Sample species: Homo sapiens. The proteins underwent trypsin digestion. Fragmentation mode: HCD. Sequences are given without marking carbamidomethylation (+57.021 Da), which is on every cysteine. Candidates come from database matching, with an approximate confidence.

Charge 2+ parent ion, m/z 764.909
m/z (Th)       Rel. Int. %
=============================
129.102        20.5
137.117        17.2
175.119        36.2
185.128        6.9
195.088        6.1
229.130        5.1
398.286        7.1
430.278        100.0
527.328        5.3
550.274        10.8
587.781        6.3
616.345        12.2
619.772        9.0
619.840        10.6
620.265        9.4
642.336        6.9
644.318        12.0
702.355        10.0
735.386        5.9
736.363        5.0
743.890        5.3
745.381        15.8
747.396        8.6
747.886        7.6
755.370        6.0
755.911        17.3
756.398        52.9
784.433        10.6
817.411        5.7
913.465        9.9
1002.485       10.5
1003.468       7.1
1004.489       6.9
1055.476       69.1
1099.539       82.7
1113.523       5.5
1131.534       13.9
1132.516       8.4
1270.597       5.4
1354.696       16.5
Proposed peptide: LKREQEEADIAAR
Posterior probability: 99%
Modifications: none
Intensity explained: 66%
Backbone bonds with an ion: 8 of 12
Protein's organism: Homo sapiens
Precursor neutral mass: 1527.803 Da
Residues the ladder does not order: L1-K2, Q5-E6, A8-D9, I10-A11
Peak labels: 175.119 -> y1 | 185.128 -> int. IA | 229.130 -> y2-17 | 398.286 -> b3 | 430.278 -> y4 | 527.328 -> b4 | 550.274 -> b9^2+ | 616.345 -> y6 | 642.336 -> b11^2+ | 644.318 -> y11^2+ | 745.381 -> y7 | 755.911 -> parent-18^2+ | 756.398 -> parent-17^2+ | 784.433 -> b6 | 913.465 -> b7 | 1002.485 -> y9 | 1099.539 -> b9 | 1113.523 -> y10-18 | 1131.534 -> y10 | 1270.597 -> y11-17 | 1354.696 -> b12